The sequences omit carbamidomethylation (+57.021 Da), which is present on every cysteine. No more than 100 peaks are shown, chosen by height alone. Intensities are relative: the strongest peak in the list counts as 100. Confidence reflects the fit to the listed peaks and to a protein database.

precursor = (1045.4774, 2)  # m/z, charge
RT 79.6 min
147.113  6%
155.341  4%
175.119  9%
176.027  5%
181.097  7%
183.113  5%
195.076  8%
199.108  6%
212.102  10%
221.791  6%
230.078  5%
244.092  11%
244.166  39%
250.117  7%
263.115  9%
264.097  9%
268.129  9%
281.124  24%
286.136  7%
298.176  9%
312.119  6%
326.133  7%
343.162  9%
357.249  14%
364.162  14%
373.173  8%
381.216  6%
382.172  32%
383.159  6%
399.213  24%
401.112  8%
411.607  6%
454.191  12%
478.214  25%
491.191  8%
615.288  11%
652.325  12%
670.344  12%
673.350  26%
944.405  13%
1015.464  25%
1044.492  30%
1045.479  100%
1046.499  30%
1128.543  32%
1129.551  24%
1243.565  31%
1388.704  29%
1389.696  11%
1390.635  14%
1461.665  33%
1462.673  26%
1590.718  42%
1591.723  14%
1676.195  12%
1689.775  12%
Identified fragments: y1+ +R 175.119 | y3+ +HS 399.213 | y5+ +SE 615.288 | y8+ +QSN 944.405 | y9+ +A 1015.464 | y10+ +L 1128.543 | y11+ +D 1243.565 | y12+ +F 1390.635 | y13+ +A 1461.665 | y14+ +E 1590.718 | y15+ +V 1689.775 | b2+ +NP 212.102 | b2-NH3+ 195.076 | b3-H2O+ 281.124 | b4-H2O+ 382.172 | b4-NH3+ 383.159 | y10+ 13C 1129.551 | y13+ 13C 1462.673 | y14+ 13C 1591.723
Candidate sequences:
1. NPSTVEAFDLAQSNSEHSR with an M+1 precursor [90%]
Mods: none | Source protein: Phosphoribosylformylglycinamidine synthase (PFAS, O15067) | Precursor neutral mass: 2088.940 Da (M+1 peak) | Residues the ladder does not order: N1-P2, S3-T4, Q12-N14, S15-E16, H17-S18

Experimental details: The specimen is from Homo sapiens. Conditions of this sample: material: colon mucosa biopsy; clinical group: rheumatoid arthritis, gastrointestinal healthy; method: label-free LC-MS/MS, Q Exactive Plus, positive DDA. The peptides result from digestion with trypsin. Fragmentation was done with HCD.